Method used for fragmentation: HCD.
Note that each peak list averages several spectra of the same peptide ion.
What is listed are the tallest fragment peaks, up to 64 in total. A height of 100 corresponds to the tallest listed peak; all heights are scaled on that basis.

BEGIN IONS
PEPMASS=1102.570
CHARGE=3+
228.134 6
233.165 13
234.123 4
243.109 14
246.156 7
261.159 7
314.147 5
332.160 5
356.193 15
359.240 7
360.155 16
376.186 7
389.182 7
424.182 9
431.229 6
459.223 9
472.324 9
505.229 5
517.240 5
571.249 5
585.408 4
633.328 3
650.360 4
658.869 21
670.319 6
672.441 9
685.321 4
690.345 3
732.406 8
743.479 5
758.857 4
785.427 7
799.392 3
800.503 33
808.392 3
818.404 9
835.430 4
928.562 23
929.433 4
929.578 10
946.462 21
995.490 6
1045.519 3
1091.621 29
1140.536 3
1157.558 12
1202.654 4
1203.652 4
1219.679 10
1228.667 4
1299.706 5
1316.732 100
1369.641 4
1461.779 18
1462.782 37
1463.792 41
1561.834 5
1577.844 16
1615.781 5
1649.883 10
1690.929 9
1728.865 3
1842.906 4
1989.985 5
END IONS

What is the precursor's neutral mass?
A neutral mass of 3304.688 Da follows from (m/z − 1.00728) × 3.

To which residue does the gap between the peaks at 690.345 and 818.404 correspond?
The step is 128.059; glutamine (Q) has residue mass 128.059 and matches it.

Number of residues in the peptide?
Residue count: 29.

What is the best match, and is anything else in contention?
FLDEKGQQPNPDFVLNFPQYQGASILLAR (99%)

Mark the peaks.
228.13	internal LN
233.17	a2
246.16	y2
261.16	b2
314.15	internal GQQ
359.24	y3
360.16	internal PDF
376.19	b3
389.18	internal PQY
424.18	internal PNPD
459.22	internal PDFV
472.32	y4
505.23	b4
517.24	internal PQYQ
571.25	internal PNPDF
585.41	y5
633.33	b5
650.36	y12-17^2
658.87	y12^2
670.32	internal PNPDFV
672.44	y6
685.32	b12^2
690.35	b6
732.41	y13^2
743.48	y7
758.86	b13^2
799.39	b14-18^2
800.50	y8
808.39	b14^2
818.40	b7
928.56	y9
929.43	b8-17
929.58	y9 isotope
946.46	b8
995.49	b17^2
1091.62	y10
1140.54	b10-17
1157.56	b10
1202.65	y11-17
1203.65	y11-17 isotope
1219.68	y11
1299.71	y12-17
1316.73	y12
1369.64	b12
1463.79	y13
1577.84	y14
1615.78	b14
1690.93	y15
1728.87	b15
1842.91	b16
1989.99	b17

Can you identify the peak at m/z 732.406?
The m/z 732.406 peak is y13^2, meaning the last 13 residues (FPQYQGASILLAR), charge 2+.